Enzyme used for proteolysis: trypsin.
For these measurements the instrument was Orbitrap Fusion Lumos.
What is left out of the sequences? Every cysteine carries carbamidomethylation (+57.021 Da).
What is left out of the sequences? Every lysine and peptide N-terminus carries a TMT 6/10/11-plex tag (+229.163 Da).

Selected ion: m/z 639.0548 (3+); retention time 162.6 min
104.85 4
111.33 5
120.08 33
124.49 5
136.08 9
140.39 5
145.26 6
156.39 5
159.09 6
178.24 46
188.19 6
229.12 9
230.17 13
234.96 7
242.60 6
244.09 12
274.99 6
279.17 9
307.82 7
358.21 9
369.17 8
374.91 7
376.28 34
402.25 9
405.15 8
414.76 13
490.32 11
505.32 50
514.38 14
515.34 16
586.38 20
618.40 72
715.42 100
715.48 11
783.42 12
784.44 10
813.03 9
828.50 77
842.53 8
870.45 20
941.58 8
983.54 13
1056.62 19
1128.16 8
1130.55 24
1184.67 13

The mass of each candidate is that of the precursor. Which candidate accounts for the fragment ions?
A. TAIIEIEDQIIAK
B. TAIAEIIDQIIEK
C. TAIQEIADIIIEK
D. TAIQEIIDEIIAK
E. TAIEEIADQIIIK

(B)
Matching b and y ions: 3 for A, 11 for B, 6 for C, 3 for D and 3 for E.

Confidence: firm, 99%
Peak assignments: 229.12 is internal ID, 230.17 is whole tag, 244.09 is internal DQ, 376.28 is y1, 402.25 is b2, 505.32 is y2, 515.34 is b3, 586.38 is b4, 618.40 is y3, 715.42 is b5, 828.50 is b6, 941.58 is b7, 1056.62 is b8, 1184.67 is b9